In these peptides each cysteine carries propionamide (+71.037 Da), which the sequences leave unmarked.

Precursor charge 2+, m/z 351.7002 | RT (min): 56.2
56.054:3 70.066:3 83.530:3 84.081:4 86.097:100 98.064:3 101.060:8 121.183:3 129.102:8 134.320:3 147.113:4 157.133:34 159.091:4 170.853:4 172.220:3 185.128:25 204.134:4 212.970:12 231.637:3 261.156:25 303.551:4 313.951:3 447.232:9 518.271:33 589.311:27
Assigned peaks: 84.081 Imm-K-17; 86.097 Imm-L/I; 129.102 y1-18; 147.113 y1; 157.133 a2; 159.091 Imm-W; 185.128 b2; 204.134 y2; 261.156 y3; 447.232 y4; 518.271 y5; 589.311 y6
Candidate sequences: {"LAAWGGK": "99%"}
Molecular formula: C33H51N9O8
Mass error: -0.3 ppm
Intensity explained: 83%
Taxon: Bos taurus
Termini: one end was not made by the enzyme

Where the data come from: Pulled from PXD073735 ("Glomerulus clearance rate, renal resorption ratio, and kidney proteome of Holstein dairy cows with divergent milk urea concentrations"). The biological source of the sample is Bos taurus. Sample conditions: strain: German Holstein; material: kidney cortex and medulla; medium: total mixed ration, 15% crude protein. The sample was digested using trypsin. The data come from Q Exactive HF.